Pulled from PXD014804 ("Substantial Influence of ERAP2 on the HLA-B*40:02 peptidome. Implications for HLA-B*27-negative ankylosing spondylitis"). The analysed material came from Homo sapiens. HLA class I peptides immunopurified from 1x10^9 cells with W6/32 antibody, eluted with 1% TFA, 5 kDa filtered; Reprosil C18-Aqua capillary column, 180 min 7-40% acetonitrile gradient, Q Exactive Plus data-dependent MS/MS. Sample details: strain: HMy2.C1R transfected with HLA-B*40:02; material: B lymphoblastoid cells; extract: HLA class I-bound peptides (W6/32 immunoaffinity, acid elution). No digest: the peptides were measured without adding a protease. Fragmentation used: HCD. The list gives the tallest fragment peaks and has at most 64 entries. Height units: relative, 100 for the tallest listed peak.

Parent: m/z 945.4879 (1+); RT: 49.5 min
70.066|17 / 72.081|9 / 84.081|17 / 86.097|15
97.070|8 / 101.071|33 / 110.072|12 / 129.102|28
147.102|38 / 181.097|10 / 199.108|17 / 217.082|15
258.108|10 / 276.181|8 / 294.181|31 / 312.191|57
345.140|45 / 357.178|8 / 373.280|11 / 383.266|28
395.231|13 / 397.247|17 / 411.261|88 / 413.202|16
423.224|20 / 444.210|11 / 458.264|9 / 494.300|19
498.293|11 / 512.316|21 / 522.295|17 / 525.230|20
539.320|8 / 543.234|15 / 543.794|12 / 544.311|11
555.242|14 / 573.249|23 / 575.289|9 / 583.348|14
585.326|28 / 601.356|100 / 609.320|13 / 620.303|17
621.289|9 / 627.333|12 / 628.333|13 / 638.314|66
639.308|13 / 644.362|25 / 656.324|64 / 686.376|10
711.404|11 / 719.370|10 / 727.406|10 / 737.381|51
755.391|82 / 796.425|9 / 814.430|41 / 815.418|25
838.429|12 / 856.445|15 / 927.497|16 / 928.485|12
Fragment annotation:
601.356 y6
411.261 int(PTLV)
755.391 b7
638.314 b6-H2O
656.324 b6
312.191 int(PTL)
737.381 b7-H2O
345.140 b3
101.071 immonium Q
294.181 int(PTL-H2O)
525.230 b5-H2O
70.066 immonium P
217.082 b2
856.445 b8
543.234 b5
86.097 immonium L/I
583.348 y6-H2O
628.333 a6
639.308 b6-NH3
838.429 b8-H2O
711.404 y7-H2O
72.081 immonium V
Match: SEQPTLVTA
Assignment confidence: confident, 99%
Mods: none; Formula: C40H68N10O16; Calculated monoisotopic mass: 944.4815 Da; Precursor error: -0.9 ppm; Bonds covered: 6 of 8; Protein match: WD repeat-containing protein 75 (WDR75, Q8IWA0); Protein's organism: Homo sapiens